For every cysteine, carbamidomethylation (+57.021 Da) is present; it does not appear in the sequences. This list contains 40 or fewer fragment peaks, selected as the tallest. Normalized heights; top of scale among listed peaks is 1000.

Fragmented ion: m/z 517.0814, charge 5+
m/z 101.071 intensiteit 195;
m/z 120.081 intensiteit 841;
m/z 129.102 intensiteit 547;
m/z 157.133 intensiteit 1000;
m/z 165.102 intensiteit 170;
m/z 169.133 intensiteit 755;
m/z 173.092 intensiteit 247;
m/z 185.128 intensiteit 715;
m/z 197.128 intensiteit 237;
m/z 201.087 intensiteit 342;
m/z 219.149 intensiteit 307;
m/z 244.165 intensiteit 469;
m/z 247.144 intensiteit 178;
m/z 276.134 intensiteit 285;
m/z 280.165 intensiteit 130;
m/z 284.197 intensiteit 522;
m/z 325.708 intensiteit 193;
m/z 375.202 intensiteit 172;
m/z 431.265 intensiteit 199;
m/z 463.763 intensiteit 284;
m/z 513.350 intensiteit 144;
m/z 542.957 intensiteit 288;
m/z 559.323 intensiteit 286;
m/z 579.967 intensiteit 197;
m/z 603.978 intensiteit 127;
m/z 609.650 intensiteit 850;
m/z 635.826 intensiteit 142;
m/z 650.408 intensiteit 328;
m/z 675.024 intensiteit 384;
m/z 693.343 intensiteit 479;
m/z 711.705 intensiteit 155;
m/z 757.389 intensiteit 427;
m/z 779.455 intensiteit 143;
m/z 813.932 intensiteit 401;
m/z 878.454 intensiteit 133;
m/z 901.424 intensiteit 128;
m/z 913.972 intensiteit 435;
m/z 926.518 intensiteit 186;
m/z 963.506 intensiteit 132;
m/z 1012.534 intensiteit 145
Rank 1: ALVFQPVAELKDQTDFEHRIPK (confidence 0.99)
Modifications: none; Chemical formula: C118H185N31O34; Calculated mass: 2580.3700 Da; Precursor mass error: +0.2 ppm; Cleavages seen: 16 of 21; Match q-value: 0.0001; Protein: ATP-dependent 6-phosphofructokinase, muscle type (PFKM, P08237)
Assignments: imm. Q (101.071); imm. F (120.081); y1-H2O (129.102); a2 (157.133); internal-PV-CO (169.133); internal-AE-CO (173.092); b2 (185.128); internal-PV (197.128); internal-AE (201.087); internal-VF-CO (219.149); y2 (244.165); internal-VF (247.144); internal-FQ (276.134); b3 (284.197); y5++ (325.708); internal-VFQ (375.202); b4 (431.265); y7++ (463.763); y4 (513.350); y13+++ (542.957); b5 (559.323); y15+++ (609.650); y10++ (635.826); y5 (650.408); y17+++ (675.024); y11++ (693.343); y12++ (757.389); y6 (779.455); y13++ (813.932); y14++ (878.454); y15++ (913.972); y7 (926.518); y16++ (963.506)

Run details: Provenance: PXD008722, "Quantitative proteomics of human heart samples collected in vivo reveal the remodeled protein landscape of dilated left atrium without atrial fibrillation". The material is from Homo sapiens. The sample: material: right atrium biopsy; clinical group: mitral valve regurgitation; fraction: 2. The proteins underwent trypsin digestion. Spectra were recorded on Q Exactive using HCD fragmentation.